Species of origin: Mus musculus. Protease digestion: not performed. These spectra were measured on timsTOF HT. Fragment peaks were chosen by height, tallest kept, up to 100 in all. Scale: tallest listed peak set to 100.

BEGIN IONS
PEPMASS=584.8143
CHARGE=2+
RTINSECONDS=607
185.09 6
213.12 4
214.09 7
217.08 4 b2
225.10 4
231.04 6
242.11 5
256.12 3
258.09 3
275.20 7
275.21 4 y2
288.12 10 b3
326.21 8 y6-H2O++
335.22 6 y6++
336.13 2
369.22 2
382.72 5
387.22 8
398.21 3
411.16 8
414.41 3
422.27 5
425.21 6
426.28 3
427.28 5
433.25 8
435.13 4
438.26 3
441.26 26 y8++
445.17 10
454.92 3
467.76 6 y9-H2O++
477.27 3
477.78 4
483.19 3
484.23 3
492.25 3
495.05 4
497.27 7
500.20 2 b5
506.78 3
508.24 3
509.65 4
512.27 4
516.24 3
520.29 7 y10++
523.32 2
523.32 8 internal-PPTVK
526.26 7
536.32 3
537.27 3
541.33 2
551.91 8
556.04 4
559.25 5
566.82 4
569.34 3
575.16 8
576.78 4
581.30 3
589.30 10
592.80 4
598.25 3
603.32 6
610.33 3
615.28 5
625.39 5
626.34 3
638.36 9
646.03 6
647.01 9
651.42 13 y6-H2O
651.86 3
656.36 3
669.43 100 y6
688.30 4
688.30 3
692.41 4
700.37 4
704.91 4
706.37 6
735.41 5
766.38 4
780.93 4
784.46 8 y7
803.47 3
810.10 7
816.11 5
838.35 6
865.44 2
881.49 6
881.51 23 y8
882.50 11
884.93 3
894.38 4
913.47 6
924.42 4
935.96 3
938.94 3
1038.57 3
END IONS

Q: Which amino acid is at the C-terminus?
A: K, that is, lysine.

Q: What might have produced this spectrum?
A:
1) (ac)-SSAPDPPTVKK, secure

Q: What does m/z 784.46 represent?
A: For m/z 784.46, the assignment is y7: the last 7 residues (DPPTVKK), charge 1+.

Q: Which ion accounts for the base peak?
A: m/z 669.43, ion y6, the last 6 residues (PPTVKK), charge 1+.